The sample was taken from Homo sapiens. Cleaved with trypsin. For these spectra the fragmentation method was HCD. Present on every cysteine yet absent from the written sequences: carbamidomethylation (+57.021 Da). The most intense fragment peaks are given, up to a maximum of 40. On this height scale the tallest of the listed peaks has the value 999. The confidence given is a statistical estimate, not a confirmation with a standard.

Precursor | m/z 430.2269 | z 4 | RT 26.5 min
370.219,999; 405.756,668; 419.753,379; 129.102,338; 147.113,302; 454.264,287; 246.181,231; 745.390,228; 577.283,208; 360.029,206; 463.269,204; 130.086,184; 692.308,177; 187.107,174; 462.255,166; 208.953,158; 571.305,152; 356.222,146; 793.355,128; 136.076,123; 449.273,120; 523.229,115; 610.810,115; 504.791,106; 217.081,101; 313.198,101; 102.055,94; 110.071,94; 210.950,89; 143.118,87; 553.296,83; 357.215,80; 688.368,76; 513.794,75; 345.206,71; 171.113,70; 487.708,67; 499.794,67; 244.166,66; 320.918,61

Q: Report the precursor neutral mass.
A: The m/z less the proton mass (1.00728), all multiplied by 4, is 1716.878 Da.

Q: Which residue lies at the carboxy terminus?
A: K = lysine.

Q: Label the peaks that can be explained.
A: {"y1": 147.113, "y2": 246.181, "y4": 462.255, "y5": 577.283, "y6": 692.308, "y7": 793.355, "b5(2+)": 313.198, "b6(2+)": 370.219, "b7(2+)": 419.753, "b8(2+)": 463.269, "b9(2+)": 513.794, "b10(2+)": 571.305, "y1-H2O": 129.102, "y1-NH3": 130.086, "y3-H2O": 357.215, "b8-H2O(2+)": 454.264, "b9-H2O(2+)": 504.791, "internal VS": 187.107, "internal TD": 217.081, "immonium E": 102.055}

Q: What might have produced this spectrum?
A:
1) RARQINVSTDDSEVK	very high

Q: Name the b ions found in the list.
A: b5, b6, b7, b8, b9 and b10.

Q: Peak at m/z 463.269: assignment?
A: Ion: b8(2+). m/z: 463.269. Corresponds to the first 8 residues (RARQINVS), charge 2+.